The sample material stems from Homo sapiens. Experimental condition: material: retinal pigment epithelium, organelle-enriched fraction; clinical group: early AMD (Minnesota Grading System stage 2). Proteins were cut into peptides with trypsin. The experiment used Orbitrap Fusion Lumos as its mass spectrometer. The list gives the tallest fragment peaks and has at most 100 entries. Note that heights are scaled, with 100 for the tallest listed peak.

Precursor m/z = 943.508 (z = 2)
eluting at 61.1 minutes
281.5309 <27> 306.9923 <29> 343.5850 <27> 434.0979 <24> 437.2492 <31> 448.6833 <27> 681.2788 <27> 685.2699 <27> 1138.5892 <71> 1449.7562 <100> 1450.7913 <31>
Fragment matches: b_4 at 437.2492, y_10 at 1138.5892, y_13 at 1449.7562
Ranked matches:
- VISHPTLPISITAHEDR (confidence 60%)
Precursor neutral mass: 1885.001 Da